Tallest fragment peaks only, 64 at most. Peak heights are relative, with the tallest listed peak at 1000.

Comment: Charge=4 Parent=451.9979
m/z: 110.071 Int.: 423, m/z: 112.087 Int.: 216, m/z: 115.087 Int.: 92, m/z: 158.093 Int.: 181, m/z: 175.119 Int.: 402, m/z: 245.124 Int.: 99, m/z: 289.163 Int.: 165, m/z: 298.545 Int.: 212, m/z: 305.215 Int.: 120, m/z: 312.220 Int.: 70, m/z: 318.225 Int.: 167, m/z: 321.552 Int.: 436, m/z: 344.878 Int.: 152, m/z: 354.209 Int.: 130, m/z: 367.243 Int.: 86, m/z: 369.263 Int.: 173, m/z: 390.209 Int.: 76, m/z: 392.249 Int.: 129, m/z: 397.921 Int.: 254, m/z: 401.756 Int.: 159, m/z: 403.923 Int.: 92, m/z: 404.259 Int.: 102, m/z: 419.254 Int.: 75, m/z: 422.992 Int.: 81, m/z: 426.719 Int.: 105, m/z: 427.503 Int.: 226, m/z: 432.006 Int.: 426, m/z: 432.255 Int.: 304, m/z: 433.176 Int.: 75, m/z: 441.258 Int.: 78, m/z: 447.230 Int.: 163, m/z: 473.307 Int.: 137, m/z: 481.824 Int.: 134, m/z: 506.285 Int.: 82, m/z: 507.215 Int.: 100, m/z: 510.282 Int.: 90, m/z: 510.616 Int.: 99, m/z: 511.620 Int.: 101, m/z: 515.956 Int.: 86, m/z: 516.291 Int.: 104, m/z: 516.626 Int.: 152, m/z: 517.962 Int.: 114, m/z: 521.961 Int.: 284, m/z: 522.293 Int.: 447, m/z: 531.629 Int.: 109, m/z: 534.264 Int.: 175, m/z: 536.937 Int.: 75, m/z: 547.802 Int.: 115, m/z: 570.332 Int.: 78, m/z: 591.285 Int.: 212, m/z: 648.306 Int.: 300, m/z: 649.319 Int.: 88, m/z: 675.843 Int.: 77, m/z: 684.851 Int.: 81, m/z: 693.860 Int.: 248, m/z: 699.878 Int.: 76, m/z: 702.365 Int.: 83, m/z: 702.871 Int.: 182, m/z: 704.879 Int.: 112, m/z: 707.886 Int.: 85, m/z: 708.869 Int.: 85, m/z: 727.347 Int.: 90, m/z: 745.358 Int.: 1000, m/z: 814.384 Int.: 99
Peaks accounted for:
175.119 y1 +R
390.209 y4 +GAS
447.230 y5 +G
534.264 y6 +S
591.285 y7 +G
648.306 y8 +G
745.358 y9 +P
369.263 b1 2+ +[+304.2071]-K[+304.2071]
298.545 b2 3+ +R
354.209 b3 3+ +S[+79.9663]
158.093 y1-NH3
245.124 y2-NH3
727.347 y9-H2O
814.384 y10-H3PO4
481.824 b3-H3PO4 2+
522.293 b3-NH3 2+
570.332 b4-H2O 2+
699.878 b8-NH3 2+
427.503 prec-H3PO4 4+
112.087 imm. R-NH3
305.215 tag ion
Candidate: [+304.2071]-K[+304.2071]RS[+79.9663]PGGSGGASR
Est. probability: 0.99
Close rivals: none found
Molecular formula: C59[13C]14H128N21[15N]4O25P
Monoisotopic mass: 1803.9602 Da
Error: +1.3 ppm
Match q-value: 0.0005
Protein match: Endoplasmic reticulum metallopeptidase 1 (ERMP1, Q7Z2K6)
Residues: 51-62
Neutral mass: 1803.962 Da

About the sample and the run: Species sampled: Homo sapiens. Experimental condition: strain: HEC-50B; material: cells; time: 12 days culture; extract: phosphopeptides (Fe-NTA enrichment); mixed conditions: wild type and MAPK14 knockout, 2D monolayer and 3D spheroid; fraction: 1. The protease here was trypsin. Mass spectrometer: Orbitrap Exploris 480. Fragmentation method: HCD.